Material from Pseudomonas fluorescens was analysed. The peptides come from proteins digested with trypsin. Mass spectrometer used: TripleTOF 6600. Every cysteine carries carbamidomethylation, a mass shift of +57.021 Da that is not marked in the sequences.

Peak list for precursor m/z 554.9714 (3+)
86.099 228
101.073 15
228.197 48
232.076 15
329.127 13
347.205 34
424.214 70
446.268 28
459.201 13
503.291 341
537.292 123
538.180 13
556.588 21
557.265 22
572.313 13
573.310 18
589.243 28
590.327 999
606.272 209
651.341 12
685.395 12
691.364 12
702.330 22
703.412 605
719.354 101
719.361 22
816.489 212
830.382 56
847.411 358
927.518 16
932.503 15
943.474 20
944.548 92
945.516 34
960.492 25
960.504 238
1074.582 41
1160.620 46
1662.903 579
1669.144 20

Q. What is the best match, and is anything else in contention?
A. CALNFLQLLSGVATR, 99%

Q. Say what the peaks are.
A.
- 347.21: y3
- 446.27: y4
- 503.29: y5
- 590.33: y6
- 703.41: y7
- 816.49: y8
- 944.55: y9
- 232.08: b2
- 459.20: b4
- 606.27: b5
- 719.35: b6
- 847.41: b7
- 960.49: b8
- 1160.62: b10
- 572.31: y6-H2O
- 573.31: y6-NH3
- 685.40: y7-H2O
- 927.52: y9-NH3
- 589.24: b5-NH3
- 702.33: b6-NH3
- 830.38: b7-NH3
- 943.47: b8-NH3
- 932.50: a8
- 1662.90: prec
- 86.10: imm L/I

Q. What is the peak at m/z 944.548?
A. m/z 944.548 is y9: the last 9 residues (QLLSGVATR), charge 1+.

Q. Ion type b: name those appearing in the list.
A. b2, b4, b5, b6, b7, b8 and b10.